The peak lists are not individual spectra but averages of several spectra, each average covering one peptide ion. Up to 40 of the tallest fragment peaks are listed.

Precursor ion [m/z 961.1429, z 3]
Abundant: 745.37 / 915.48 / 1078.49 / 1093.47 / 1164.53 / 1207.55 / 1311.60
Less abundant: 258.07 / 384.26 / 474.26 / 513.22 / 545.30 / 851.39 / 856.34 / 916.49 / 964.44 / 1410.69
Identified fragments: {"474.26": "y4", "545.30": "y5", "745.37": "y7", "856.34": "b8", "915.48": "y9", "916.49": "y9 13C", "964.44": "y18(2+)", "1078.49": "y10", "1207.55": "y11"}
Potential peptides:
1. AAWVAEDLVSDFEAGLEYAVAEAVLDK | 0.90
PTMs: none | Chemical formula: C131H197N29O44 | Calculated monoisotopic mass: 2880.4069 Da | Explained intensity: 54% | Backbone bonds with an ion: 8 of 26 | Residues whose order the peaks leave open: A1-L8, S10-L16, A19-V20, A21-E22, V24-K27

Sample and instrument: The biological source of the sample is Zea mays. MS2 fragmentation method: HCD. Fragment masses are of low resolution, good to about 0.5 m/z.